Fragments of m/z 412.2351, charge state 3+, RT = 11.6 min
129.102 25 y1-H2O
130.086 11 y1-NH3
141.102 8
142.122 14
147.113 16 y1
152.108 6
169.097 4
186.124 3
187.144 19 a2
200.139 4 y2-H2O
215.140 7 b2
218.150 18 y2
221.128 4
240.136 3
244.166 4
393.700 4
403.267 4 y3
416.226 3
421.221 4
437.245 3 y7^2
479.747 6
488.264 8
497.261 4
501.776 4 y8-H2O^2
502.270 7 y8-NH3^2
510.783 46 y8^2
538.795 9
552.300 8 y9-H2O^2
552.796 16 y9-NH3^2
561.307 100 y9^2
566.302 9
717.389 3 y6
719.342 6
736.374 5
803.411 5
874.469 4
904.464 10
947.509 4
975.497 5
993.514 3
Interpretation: LTFRENAK(+57.02)AK
Reliability: leaning, 80%
Other possibilities: LTFRE(+57.02)NAKAK - doubtful, 5%
The site of the modification is ambiguous.
Species: Homo sapiens
Neutral mass: 1233.683 Da

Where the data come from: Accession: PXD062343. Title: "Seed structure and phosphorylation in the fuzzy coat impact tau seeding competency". Sample organism: Homo sapiens. Conditions of this sample: treatment: GSK3 beta + SAPK4 (MAPK13) + CK1 delta kinases. The enzyme used for digestion was trypsin. The peptide ions were fragmented by HCD; the mass spectrometer was Orbitrap Exploris 480.